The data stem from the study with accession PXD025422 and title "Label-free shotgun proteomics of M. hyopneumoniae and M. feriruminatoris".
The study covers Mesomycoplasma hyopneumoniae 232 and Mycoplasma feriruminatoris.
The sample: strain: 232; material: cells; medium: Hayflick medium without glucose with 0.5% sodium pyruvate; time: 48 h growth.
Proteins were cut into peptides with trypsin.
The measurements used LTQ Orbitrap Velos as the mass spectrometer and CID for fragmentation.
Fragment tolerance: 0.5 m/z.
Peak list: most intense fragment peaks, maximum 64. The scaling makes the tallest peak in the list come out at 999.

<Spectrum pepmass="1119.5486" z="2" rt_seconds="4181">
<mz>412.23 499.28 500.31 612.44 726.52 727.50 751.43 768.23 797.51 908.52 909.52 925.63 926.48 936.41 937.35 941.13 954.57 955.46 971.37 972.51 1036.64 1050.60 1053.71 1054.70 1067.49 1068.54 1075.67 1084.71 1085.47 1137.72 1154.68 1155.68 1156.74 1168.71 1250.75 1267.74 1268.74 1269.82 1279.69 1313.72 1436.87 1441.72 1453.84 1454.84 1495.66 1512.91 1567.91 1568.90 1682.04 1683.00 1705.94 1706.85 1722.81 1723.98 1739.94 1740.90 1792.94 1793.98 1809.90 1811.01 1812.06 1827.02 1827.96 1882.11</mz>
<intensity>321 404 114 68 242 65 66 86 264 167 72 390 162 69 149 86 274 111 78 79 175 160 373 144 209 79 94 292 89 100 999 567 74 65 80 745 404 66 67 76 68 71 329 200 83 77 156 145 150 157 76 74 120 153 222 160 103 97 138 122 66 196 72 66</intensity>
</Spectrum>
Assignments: 499.28: y5, 612.44: y6, 726.52: y7, 797.51: y8, 925.63: y9, 1053.71: y10, 1154.68: y11, 1267.74: y12, 1453.84: y13, 1567.91: y14, 1682.04: y15, 941.13: y17++, 971.37: b8, 1084.71: b9, 1313.72: b11, 1441.72: b12, 1512.91: b13, 1739.94: b15, 1827.02: b16, 908.52: y9-NH3, 1036.64: y10-NH3, 1137.72: y11-NH3, 1250.75: y12-NH3, 1436.87: y13-NH3, 1792.94: y16-NH3, 768.23: b7-NH3, 954.57: b8-NH3, 1067.49: b9-NH3, 1168.71: b10-NH3, 1495.66: b13-NH3, 1722.81: b15-NH3, 412.23: b4-NH3 or y4, 1809.90: b16-NH3 or y16, 500.31: y5 M+1, 909.52: y9-NH3 M+1, 926.48: y9 M+1, 955.46: b8-NH3 M+1, 1054.70: y10 M+1, 1068.54: b9-NH3 M+1, 1155.68: y11 M+1, 1268.74: y12 M+1, 1454.84: y13 M+1, 1568.90: y14 M+1, 1683.00: y15 M+1, 1723.98: b15-NH3 M+1, 1740.90: b15 M+1, 1793.98: y16-NH3 M+1, 1827.96: b16 M+1
Rank 1: NQDAQNNWLTQQANLSPAPK
Conf.: 99%
PTMs: none; Calculated mass: 2237.0825 Da; Backbone bonds with an ion: 13 of 19; From protein: 46 kDa surface antigen (p46, P0C0J7); Residues: 91-110; Protein's organism: Mesomycoplasma hyopneumoniae; Observed mass: 2237.083 Da; Residues whose order the peaks leave open: N1-D3, A4-Q5, P17-K20